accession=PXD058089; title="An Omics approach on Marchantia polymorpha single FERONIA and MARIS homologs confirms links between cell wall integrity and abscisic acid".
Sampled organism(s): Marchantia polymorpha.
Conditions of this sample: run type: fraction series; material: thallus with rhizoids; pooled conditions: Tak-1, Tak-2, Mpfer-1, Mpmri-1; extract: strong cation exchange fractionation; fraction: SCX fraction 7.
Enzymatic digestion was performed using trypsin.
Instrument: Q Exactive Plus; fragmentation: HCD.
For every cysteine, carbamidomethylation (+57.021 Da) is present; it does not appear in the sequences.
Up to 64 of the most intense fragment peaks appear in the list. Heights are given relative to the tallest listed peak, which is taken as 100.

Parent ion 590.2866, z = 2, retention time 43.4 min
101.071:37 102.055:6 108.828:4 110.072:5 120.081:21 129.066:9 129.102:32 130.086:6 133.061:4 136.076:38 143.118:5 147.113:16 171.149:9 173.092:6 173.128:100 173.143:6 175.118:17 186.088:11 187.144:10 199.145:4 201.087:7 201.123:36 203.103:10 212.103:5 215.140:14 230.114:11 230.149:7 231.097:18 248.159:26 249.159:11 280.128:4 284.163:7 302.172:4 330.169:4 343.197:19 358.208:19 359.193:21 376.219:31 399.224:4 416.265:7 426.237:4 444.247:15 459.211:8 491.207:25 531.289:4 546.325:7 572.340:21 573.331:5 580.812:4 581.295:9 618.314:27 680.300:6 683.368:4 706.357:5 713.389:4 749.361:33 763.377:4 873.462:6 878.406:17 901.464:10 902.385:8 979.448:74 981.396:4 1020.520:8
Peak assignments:
imm(Q)	101.07
imm(E)	102.06
a2	173.13
y1	175.12
b2	201.12
b3-H2O	284.16
b3	302.17
int. VTE	330.17
y3	416.27
y4	531.29
y5	618.31
y6	749.36
y7	878.41
y8	979.45
Suggested sequence: TVTEMSDQLR
Conf.: firm
Modified residues: none; Calculated mass: 1178.5601 Da; Share of listed intensity explained: 40%; Cleavages seen: 7 of 9; From protein: Uncharacterized protein (AXG93_1953s1380, A0A176VQJ2); Order not fixed by the main ion series: T1-V2, Q8-L9